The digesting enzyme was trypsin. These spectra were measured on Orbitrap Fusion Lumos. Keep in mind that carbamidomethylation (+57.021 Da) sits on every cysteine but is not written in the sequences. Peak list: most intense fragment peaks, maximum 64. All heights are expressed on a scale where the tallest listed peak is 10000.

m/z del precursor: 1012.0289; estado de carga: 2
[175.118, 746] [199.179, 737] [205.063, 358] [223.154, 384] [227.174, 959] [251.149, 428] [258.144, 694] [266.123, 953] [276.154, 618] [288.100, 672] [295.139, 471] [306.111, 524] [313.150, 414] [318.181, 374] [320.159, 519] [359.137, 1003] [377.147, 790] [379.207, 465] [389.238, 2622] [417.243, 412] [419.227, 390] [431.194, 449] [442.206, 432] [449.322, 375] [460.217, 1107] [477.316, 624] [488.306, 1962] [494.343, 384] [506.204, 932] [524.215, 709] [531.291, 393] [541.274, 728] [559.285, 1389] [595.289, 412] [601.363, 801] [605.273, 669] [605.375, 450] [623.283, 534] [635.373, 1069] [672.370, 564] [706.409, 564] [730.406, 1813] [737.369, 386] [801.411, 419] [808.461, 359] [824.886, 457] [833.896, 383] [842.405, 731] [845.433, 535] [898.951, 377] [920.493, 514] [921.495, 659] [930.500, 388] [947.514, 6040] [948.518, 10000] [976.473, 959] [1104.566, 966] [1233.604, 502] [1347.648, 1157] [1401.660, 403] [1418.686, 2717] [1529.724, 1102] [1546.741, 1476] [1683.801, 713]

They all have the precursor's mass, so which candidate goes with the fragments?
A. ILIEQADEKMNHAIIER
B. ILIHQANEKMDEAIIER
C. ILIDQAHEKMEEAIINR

B, which is ILIHQANEKMDEAIIER.

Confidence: 99%
Assigned peaks: 175.118 is y1; 199.179 is a2; 227.174 is b2; 379.207 is internal IHQ; 417.243 is y3; 449.322 is a4; 477.316 is b4; 601.363 is y5; 605.375 is b5; 730.406 is y6; 833.896 is y14-NH3++; 842.405 is y14++; 845.433 is y7; 898.951 is y15++; 976.473 is y8; 1104.566 is y9; 1233.604 is y10; 1347.648 is y11; 1401.660 is y12-NH3; 1418.686 is y12; 1529.724 is y13-NH3; 1546.741 is y13; 1683.801 is y14